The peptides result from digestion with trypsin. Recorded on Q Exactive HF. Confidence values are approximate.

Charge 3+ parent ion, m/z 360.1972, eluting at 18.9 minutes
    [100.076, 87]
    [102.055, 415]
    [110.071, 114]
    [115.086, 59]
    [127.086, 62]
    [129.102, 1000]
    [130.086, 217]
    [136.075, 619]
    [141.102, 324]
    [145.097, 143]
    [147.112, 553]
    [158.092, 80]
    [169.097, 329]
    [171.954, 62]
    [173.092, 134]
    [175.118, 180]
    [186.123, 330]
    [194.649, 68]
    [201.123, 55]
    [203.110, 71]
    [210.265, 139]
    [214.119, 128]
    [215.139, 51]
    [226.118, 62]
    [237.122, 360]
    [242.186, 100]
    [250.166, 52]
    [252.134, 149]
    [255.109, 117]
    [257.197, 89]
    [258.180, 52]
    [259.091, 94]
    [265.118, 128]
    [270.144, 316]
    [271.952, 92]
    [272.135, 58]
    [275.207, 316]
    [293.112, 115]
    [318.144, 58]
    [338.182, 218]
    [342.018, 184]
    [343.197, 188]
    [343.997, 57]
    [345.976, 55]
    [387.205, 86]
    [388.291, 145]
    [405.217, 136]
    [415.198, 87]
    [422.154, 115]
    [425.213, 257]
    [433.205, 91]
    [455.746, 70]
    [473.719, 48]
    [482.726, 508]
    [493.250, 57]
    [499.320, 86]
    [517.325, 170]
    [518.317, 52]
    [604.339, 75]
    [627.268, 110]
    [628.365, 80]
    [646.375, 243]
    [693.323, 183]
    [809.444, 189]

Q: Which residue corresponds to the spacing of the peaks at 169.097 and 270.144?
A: The gap amounts to 101.047; the matching residue is threonine (T) at residue mass 101.048.

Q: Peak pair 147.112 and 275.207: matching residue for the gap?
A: The match is lysine (K): gap 128.095, residue mass 128.095.

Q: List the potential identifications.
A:
  PATYEEIKK 99%

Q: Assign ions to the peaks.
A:
- y1, 147.11
- y2, 275.21
- y3, 388.29
- y3(2+), 194.65
- y5, 646.38
- y6, 809.44
- y7(2+), 455.75
- b2, 169.10
- b3, 270.14
- b4, 433.21
- y1-H2O, 129.10
- y1-NH3, 130.09
- y2-H2O, 257.20
- y2-NH3, 258.18
- y4-H2O, 499.32
- y4-H2O(2+), 250.17
- y5-H2O, 628.37
- b3-H2O, 252.13
- b4-H2O, 415.20
- a2, 141.10
- int(YEE), 422.15
- Imm-E, 102.06
- Imm-Y, 136.08

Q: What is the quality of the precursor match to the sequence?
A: The deviation from the calculated m/z of 360.1975 is -0.8 ppm.